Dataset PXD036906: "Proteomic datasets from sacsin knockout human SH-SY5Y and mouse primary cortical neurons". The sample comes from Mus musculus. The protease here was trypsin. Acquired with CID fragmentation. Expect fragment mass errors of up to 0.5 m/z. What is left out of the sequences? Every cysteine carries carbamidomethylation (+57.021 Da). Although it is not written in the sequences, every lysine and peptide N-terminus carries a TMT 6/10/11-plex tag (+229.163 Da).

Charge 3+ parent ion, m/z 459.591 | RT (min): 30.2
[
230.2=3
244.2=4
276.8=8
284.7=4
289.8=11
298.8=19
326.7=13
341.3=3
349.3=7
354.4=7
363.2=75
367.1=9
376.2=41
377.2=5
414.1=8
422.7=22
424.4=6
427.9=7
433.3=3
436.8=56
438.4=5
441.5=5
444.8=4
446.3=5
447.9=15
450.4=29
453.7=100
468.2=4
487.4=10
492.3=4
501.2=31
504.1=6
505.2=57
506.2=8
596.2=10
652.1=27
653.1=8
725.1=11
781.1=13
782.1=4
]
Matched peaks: parent-H2O^3 453.7 | b4^2 363.2 | y2 505.2 | b5^2 436.8 | y1 376.2 | b6^2 501.2 | y3 652.1 | b3^2 298.8 | y3^2 326.7 | b4 725.1 | b3 596.2 | b1 367.1 | y2 M+1 506.2 | y3 M+1 653.1 | y1 M+1 377.2 | b2 468.2
Leading candidate: HTQEFEK - 0.99
Mods: only the fixed ones | Chemical formula: C56[13C]8H99N13[15N]2O18 | Calculated mass: 1375.7502 Da | Matched intensity: 71% | Protein: RB1-inducible coiled-coil protein 1 (Rb1cc1, Q9ESK9) | Taxon: Mus musculus